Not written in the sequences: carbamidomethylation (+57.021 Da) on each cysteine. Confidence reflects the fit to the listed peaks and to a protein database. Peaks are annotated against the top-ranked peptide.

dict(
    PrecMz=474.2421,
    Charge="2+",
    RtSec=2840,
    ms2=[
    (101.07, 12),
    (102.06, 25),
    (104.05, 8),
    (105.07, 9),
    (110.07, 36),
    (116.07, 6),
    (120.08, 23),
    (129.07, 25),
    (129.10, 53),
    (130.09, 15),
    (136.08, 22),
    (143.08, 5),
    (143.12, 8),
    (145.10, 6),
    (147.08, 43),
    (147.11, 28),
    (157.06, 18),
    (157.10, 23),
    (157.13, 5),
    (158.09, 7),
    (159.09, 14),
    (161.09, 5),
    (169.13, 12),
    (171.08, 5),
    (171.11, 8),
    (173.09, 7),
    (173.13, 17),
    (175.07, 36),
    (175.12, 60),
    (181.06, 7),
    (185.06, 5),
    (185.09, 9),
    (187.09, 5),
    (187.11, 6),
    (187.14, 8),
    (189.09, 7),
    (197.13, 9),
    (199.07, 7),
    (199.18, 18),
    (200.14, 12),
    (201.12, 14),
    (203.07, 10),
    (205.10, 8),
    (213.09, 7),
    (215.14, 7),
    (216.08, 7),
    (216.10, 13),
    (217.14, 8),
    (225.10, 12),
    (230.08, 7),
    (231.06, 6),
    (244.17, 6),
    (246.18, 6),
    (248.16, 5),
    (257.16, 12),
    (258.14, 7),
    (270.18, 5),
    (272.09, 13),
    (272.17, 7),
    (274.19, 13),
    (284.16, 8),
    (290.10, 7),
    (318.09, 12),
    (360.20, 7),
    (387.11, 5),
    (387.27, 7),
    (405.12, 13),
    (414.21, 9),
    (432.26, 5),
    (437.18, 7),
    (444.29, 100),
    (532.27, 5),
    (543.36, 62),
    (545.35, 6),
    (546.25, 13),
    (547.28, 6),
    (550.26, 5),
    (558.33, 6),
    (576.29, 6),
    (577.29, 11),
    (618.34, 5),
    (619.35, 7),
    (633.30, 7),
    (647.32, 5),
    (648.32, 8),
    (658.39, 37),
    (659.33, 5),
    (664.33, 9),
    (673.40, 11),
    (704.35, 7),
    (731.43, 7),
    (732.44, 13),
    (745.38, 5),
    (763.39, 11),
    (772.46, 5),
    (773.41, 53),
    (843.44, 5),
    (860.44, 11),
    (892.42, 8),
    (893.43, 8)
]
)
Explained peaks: y4 = 444.29, y5 = 543.36, y1 = 175.12, y7 = 773.41, a2 = 147.08, y6 = 658.39, b2 = 175.07, b2-H2O = 157.06, y2 = 274.19, b4 = 405.12, b3-H2O = 272.09, y2-NH3 = 257.16, int. SDD = 318.09, b3 = 290.10, y1-NH3 = 158.09, y3 = 387.27, int. VGI = 270.18, b4-H2O = 387.11
Interpretation: SSDDVGIVR
Match probability: 99%
Elemental formula: C38H66N12O16
Calculated monoisotopic mass: 946.4720 Da
Explained intensity: 38%
Precursor neutral mass: 946.470 Da
Stretches of unproven order: none

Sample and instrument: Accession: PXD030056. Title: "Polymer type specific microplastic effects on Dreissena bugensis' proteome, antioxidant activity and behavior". Derived from Dreissena rostriformis bugensis. Sample conditions: material: digestive gland. Proteolysis: trypsin. The data come from Q Exactive HF-X.